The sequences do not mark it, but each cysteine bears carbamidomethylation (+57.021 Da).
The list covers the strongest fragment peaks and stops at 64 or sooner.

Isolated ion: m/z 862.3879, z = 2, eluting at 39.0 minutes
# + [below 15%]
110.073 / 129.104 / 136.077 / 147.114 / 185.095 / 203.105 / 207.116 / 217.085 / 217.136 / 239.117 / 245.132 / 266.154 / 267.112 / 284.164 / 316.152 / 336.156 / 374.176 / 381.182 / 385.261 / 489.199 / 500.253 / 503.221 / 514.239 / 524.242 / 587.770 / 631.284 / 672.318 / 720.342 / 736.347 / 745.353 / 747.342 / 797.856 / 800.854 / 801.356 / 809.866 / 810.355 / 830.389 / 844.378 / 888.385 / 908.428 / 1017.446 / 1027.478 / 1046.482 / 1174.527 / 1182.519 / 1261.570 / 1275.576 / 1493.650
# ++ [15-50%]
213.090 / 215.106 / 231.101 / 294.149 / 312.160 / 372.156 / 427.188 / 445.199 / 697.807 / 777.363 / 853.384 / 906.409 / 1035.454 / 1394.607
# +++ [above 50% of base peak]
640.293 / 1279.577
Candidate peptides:
1. ETVDPFEEGGYKHES	firm
Mods: none
Elemental formula: C75H106N18O29
Mass error: +13.9 ppm
Intensity explained: 78%
Backbone bonds with an ion: 11 of 14
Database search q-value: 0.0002
Source protein: Cytochrome bb' ubiquinol oxidase (Subunit I) (cydA, A0A1D2KF79)
Position in protein: 458-472
Species: Brochothrix thermosphacta
Residues whose order the peaks leave open: E1-T2, G10-Y11, H13-E14
Peak labels: 372.16 [y(3)], 500.25 [y(4)], 720.34 [y(6)], 777.36 [y(7)], 906.41 [y(8)], 1035.45 [y(9)], 1182.52 [y(10)], 1279.58 [y(11)], 640.29 [y(11)++], 1394.61 [y(12)], 697.81 [y(12)++], 747.34 [y(13)++], 231.10 [b(2)], 445.20 [b(4)], 809.87 [b(14)++], 217.09 [y(2)-H2O], 1017.45 [y(9)-H2O], 1261.57 [y(11)-H2O], 631.28 [y(11)-H2O++], 213.09 [b(2)-H2O], 312.16 [b(3)-H2O], 427.19 [b(4)-H2O], 524.24 [b(5)-H2O], 800.85 [b(14)-H2O++], 801.36 [b(14)-NH3++], 203.11 [a(2)], 853.38 [precursor-H2O++], 215.11 [int VD], 217.14 [int PF-CO], 239.12 [int HE-CO], 245.13 [int PF], 267.11 [int HE], 316.15 [int TVD], 374.18 [int PFE], 503.22 [int PFEE], 110.07 [imm(H)], 136.08 [imm(Y)]

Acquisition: The sample: material: bacterial cells; medium: meat simulation medium; time: exponential growth phase. The digestion used trypsin. The peptide ions were fragmented by HCD; the mass spectrometer was Q Exactive HF-X.